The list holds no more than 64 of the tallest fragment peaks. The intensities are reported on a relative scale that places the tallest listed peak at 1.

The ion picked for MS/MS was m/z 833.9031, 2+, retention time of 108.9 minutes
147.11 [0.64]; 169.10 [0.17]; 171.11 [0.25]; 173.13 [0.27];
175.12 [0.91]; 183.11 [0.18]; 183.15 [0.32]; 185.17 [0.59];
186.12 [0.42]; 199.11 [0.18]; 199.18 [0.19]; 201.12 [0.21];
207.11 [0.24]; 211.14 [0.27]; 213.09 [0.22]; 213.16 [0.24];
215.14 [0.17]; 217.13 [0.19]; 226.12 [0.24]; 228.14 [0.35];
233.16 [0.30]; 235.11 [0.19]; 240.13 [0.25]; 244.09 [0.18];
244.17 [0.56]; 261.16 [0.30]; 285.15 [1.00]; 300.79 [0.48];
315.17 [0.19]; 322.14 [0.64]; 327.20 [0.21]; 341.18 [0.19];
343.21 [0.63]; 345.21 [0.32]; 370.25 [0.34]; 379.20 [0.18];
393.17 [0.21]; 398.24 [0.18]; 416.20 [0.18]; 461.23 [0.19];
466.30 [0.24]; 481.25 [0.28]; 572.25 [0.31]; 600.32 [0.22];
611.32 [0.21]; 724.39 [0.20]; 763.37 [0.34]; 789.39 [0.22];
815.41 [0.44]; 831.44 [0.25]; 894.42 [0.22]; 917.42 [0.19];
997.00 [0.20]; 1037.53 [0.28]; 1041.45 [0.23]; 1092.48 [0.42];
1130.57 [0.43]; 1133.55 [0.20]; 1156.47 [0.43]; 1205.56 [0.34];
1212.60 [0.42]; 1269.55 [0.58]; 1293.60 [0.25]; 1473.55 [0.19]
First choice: LGNLLDM(+15.99)MYQEPAR (prob. 80%) / LGNLLDMM(+15.99)YQEPAR (prob. 15%)
Same sequence; the site is what is uncertain.
Ions assigned for the leading candidate: b3 at 285.15 | y1 at 175.12 | y3 at 343.21 | y10 at 1269.55 | y9 at 1156.47 | y9-CH4SO at 1092.48 | y6 at 763.37 | y10-CH4SO at 1205.56 | a4 at 370.25 | b2 at 171.11 | y8 at 1041.45 | y5 at 600.32 | y7 at 894.42 | b4 at 398.24

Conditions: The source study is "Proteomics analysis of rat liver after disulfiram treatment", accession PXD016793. The analysed material came from Rattus norvegicus. Sample conditions: strain: Sprague-Dawley; material: liver; treatment: none (standard diet alone); dose: 0 mg/kg body weight; medium: standard diet; time: 12 weeks. The protease here was trypsin. The instrument in this experiment was Q Exactive; ions were fragmented by HCD.